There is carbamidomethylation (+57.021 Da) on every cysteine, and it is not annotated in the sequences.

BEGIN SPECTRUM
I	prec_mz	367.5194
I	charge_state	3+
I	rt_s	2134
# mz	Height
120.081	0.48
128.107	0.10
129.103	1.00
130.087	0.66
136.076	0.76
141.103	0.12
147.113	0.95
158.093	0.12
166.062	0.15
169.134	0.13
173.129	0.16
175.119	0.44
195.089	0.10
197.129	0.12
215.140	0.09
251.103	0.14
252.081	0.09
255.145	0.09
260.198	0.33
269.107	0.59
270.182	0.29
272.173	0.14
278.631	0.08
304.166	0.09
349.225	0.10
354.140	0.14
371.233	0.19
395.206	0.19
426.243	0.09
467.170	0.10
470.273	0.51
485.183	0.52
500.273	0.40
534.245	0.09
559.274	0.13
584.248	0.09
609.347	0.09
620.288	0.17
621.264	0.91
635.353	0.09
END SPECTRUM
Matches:
1. MHTDVQELK	0.99
Modifications: none
Theoretical neutral mass: 1099.5332 Da
Precursor mass error: +2.9 ppm
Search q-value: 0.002
Precursor neutral mass: 1099.536 Da
Stretches of unproven order: M1-H2, T3-D4, Q6-E7
What each peak is: 147.113 [y1 +K], 260.198 [y2 +L], 269.107 [b2 +MH], 485.183 [b4 +TD], 584.248 [b5 +V], 129.103 [y1-H2O], 130.087 [y1-NH3], 371.233 [y3-H2O], 500.273 [y4-NH3], 467.170 [b4-H2O], 354.140 [int(HTD)]

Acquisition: The specimen is from Bombyx mori. Sample conditions: material: whole animal; time: pupa, day 3 post-pupation; stage: pupa. Proteins were digested with trypsin. These are HCD spectra acquired on Orbitrap Exploris 480.